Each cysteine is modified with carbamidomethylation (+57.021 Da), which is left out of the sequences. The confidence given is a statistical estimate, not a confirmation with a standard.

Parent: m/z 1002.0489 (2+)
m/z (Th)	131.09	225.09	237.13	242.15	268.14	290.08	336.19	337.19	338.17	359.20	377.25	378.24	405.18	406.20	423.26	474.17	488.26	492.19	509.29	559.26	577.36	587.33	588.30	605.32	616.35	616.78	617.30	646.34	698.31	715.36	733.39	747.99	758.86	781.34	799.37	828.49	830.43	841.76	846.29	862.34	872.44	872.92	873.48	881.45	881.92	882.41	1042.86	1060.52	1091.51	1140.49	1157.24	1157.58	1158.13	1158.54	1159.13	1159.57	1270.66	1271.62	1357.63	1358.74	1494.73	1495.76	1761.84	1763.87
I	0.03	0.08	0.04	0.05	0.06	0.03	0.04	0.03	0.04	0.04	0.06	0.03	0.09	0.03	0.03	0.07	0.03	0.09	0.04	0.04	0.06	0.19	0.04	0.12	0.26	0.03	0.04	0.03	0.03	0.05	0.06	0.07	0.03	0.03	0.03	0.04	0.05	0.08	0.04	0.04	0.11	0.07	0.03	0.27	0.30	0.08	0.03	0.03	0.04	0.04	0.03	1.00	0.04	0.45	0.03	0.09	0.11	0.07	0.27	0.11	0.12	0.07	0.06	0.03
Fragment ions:
mz,ion
359.20,y3
488.26,y4
616.35,y5
830.43,y7
1060.52,y9
1157.58,y10
1270.66,y11
1357.63,y12
1494.73,y13
747.99,y13(2+)
1761.84,y16
881.92,y16(2+)
242.15,b2
509.29,b5
646.34,b6
733.39,b7
587.33,b11(2+)
1140.49,y10-17
872.44,y16-18(2+)
225.09,b2-17
492.19,b5-17
715.36,b7-18
828.49,b8-18
1271.62,y11 13C
1358.74,y12 13C
1495.76,y13 13C
Candidates:
* LQPGLHSIPTEVDKEIAR (secure, 99%)
Mods: none
Calculated monoisotopic mass: 2002.0847 Da
Precursor error: -0.7 ppm
Share of listed intensity explained: 59%
Backbone bonds with an ion: 10 of 17
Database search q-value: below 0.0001
Source protein: Adenosylhomocysteinase (ahcY, Q111K6)
Position in protein: 380-397
Taxon: Trichodesmium erythraeum
Neutral mass: 2002.083 Da
Residues whose order the peaks leave open: L1-Q2, P3-L5, T10-E11, V12-D13, I16-R18

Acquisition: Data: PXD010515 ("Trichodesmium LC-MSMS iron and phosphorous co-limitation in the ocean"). Sample origin: Trichodesmium erythraeum IMS101. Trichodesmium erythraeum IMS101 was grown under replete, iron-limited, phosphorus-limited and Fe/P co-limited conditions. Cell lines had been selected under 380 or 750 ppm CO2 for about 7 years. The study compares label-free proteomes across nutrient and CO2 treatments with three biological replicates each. Sample conditions: strain: IMS101. Peptides were produced with trypsin as the protease. Instrument for these spectra: Orbitrap Fusion. Fragment tolerance: 0.5 m/z.